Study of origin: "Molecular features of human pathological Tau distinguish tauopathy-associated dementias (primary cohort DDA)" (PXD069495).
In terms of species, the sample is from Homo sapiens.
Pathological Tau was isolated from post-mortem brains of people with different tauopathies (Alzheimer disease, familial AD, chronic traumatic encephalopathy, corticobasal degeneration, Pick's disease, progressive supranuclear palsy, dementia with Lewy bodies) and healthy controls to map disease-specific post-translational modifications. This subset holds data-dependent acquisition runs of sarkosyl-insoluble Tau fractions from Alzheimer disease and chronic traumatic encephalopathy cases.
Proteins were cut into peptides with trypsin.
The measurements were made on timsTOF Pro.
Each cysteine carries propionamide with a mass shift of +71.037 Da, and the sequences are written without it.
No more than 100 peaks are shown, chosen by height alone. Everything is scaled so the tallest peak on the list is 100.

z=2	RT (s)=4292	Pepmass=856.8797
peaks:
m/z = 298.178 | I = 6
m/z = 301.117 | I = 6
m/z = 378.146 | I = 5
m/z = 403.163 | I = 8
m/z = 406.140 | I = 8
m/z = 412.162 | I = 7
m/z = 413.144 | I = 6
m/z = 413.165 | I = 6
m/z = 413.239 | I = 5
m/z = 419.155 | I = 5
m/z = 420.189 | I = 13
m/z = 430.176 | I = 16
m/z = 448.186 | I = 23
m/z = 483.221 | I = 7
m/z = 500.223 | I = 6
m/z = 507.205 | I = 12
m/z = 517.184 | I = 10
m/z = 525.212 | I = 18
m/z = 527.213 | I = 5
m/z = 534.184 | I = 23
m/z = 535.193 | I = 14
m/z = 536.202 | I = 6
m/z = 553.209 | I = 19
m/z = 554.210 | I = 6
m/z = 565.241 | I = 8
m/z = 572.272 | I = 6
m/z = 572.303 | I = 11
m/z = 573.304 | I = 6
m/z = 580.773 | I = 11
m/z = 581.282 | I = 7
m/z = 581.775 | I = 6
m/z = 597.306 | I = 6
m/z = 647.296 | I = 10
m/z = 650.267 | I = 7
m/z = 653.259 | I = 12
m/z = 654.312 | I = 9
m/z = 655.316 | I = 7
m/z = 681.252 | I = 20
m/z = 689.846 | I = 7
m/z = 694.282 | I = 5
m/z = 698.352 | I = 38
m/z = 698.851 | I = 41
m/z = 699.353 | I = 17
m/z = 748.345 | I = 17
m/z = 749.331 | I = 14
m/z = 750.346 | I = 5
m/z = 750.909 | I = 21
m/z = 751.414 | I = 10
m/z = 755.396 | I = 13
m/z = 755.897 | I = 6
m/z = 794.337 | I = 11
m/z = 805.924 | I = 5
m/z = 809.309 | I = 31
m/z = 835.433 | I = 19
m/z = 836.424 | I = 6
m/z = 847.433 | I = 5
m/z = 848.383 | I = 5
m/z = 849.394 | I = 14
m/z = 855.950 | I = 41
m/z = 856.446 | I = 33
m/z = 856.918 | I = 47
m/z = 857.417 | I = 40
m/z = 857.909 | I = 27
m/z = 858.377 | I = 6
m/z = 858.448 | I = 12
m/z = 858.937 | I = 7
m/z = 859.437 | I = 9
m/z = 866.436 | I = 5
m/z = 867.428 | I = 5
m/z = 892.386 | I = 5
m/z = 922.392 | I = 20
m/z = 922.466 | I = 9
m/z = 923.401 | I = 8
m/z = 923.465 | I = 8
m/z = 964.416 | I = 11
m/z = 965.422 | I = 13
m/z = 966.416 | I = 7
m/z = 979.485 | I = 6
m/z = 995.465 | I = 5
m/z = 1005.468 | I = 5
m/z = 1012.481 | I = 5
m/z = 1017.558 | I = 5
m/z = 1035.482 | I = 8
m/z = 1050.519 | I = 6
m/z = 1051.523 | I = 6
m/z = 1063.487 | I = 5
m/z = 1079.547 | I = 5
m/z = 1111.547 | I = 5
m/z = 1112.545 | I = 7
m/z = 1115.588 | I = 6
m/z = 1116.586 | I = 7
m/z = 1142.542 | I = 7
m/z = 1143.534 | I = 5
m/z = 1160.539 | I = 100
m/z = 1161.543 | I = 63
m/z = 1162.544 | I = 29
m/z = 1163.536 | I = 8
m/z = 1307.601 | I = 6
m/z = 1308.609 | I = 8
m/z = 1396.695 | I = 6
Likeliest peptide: GSSCFPVDTTGFCLH (99%)
Modifications: only the fixed ones
Theoretical neutral mass: 1711.7334 Da
Bonds covered: 7 of 14
Protein match: Beta-adducin (ADD2, P35612)
Location: 198-212
Protein's organism: Homo sapiens
Precursor neutral mass: 1711.745 Da
Order taken from the database: G1-C4, G11-H15
Peak identities: 1160.539 [y10], 1161.543 [y10 isotope], 1162.544 [y10 2nd isotope], 553.209 [b5], 525.212 [a5], 748.345 [y6], 849.394 [y7], 749.331 [b7], 965.422 [y8 isotope], 964.416 [y8], 580.773 [y10^2], 647.296 [y5], 654.312 [y11^2], 1308.609 [y11 isotope], 406.140 [b4], 650.267 [b6], 1142.542 [y10-H2O], 1307.601 [y11], 554.210 [b5 isotope], 378.146 [a4], 1063.487 [y9]